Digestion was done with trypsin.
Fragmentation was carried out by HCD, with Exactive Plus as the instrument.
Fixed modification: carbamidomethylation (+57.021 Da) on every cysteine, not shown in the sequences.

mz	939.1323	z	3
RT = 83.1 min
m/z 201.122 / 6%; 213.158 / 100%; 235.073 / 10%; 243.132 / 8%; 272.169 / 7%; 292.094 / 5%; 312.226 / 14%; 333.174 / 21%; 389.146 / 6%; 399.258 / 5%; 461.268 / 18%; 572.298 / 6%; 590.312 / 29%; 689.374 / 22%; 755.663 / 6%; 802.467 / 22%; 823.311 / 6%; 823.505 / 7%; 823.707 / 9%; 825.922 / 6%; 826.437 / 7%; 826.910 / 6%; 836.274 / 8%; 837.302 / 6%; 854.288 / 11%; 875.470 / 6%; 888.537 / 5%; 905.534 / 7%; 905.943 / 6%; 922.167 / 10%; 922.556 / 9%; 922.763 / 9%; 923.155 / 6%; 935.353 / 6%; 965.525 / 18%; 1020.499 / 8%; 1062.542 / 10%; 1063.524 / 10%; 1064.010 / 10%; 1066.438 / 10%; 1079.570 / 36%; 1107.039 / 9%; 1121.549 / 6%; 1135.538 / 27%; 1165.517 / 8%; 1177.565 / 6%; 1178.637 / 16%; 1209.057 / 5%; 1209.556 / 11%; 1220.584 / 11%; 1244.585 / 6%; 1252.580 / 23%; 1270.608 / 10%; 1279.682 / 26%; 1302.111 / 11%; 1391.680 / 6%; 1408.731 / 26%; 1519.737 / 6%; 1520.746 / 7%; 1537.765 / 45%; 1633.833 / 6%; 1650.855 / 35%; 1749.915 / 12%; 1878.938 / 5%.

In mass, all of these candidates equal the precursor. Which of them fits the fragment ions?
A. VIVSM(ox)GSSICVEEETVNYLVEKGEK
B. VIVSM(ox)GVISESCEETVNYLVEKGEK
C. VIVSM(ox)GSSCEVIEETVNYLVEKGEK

C, namely VIVSM(ox)GSSCEVIEETVNYLVEKGEK.

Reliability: very high
Peak annotations: 333.174 [y3], 461.268 [y4], 590.312 [y5], 689.374 [y6], 802.467 [y7], 965.525 [y8], 1079.570 [y9], 1178.637 [y10], 1279.682 [y11], 1408.731 [y12], 1537.765 [y13], 1650.855 [y14], 825.922 [y14^2+], 1749.915 [y15], 875.470 [y15^2+], 1878.938 [y16], 1063.524 [y18^2+], 1107.039 [y19^2+], 1135.538 [y20^2+], 1209.057 [y21^2+], 1252.580 [y22^2+], 1302.111 [y23^2+], 213.158 [b2], 312.226 [b3], 399.258 [b4], 1066.438 [b10], 1165.517 [b11], 1270.608 [b23^2+], 572.298 [y5-H2O], 1062.542 [y9-NH3], 1391.680 [y12-NH3], 1519.737 [y13-H2O], 1520.746 [y13-NH3], 1633.833 [y14-NH3], 201.122 [internal TV], 235.073 [internal SM(ox)], 243.132 [internal IE], 292.094 [internal SM(ox)G], 389.146 [internal CEV], 1209.556 [y21^2+ iso1]